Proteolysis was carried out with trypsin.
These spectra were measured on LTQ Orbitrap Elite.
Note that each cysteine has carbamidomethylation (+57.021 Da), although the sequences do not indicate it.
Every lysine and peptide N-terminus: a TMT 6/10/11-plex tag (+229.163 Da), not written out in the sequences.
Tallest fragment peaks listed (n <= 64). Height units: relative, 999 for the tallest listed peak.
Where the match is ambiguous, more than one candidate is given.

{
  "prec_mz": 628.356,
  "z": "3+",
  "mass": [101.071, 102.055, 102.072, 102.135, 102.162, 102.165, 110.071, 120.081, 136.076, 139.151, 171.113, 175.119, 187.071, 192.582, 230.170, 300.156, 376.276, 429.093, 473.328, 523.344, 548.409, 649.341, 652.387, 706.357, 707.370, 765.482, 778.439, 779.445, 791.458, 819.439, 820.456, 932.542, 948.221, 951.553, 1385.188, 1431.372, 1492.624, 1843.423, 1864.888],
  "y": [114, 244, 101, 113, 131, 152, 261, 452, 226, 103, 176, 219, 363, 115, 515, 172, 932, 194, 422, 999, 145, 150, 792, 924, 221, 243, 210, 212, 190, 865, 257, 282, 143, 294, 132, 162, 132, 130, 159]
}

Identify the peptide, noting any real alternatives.
TSGSSGLLGELEFK, very high

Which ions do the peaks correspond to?
immonium E (102.055), immonium F (120.081), internal GL (171.113), internal GE (187.071), intact tag (230.170), internal LGE (300.156), y1 (376.276), y2 (523.344), b5 (649.341), y3 (652.387), b6 (706.357), y4 (765.482), b7 (819.439), b8 (932.542), y6 (951.553)